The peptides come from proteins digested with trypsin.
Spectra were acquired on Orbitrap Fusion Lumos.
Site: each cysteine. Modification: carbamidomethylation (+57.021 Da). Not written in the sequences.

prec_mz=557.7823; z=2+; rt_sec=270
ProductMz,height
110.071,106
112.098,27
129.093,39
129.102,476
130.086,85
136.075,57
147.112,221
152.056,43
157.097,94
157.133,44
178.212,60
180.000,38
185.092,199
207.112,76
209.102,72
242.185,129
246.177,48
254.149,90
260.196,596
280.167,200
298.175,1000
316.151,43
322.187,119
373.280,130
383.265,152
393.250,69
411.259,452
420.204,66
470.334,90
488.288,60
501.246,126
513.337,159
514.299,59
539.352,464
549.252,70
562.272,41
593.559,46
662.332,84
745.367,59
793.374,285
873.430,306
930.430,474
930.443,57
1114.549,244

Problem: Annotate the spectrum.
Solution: 147.112 (y1); 420.204 (y4); 549.252 (y5); 662.332 (y6); 793.374 (y7); 930.430 (y8); 501.246 (y9^2); 322.187 (b3); 129.102 (y1-18); 130.086 (y1-17); 157.133 (a2); 1114.549 (precursor); 110.071 (imm(H))

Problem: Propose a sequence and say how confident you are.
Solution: IAHMLEGSEK
P(correct): 99%